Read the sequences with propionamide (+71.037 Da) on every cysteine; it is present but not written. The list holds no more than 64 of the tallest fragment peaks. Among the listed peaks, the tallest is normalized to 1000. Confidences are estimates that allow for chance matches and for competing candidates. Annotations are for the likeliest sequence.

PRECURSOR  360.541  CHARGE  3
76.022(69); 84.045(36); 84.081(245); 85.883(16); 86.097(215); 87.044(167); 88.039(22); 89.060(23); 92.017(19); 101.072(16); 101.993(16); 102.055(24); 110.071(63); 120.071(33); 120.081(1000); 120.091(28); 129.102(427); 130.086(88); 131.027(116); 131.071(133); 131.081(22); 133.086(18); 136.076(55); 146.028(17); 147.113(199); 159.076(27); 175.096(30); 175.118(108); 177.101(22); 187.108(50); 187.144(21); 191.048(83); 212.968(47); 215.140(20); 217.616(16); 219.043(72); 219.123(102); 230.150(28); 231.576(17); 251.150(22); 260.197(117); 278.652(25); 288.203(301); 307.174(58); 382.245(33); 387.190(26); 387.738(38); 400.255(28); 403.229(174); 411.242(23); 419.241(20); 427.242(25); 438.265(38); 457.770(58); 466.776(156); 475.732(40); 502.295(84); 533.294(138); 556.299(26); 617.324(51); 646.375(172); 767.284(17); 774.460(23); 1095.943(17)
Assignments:
147.113: y1
260.197: y2
533.294: y5
646.375: y6
774.460: y7
387.738: y7²⁺
438.265: y8²⁺
466.776: y9²⁺
129.102: y1-H2O
130.086: y1-NH3
457.770: y9-H2O²⁺
177.101: a2
131.081: int GT-CO
159.076: int GT
230.150: int TK
387.190: int LGSE
400.255: int GTKL
84.045: immonium E-H2O
84.081: immonium K-NH3
86.097: immonium L/I
102.055: immonium E
120.081: immonium F
Sequences that fit:
  FGTKLGSELK - firm
Modifications: none
Formula: C49H82N12O15
Monoisotopic mass: 1078.6023 Da
Share of listed intensity explained: 58%
Bond coverage: 7 of 9
Measured neutral mass: 1078.601 Da

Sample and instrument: Sample species: Bos taurus. The sample: strain: German Holstein; material: kidney cortex and medulla; medium: total mixed ration, 15% crude protein. Proteins were cut into peptides with trypsin. The spectra were recorded on Q Exactive HF.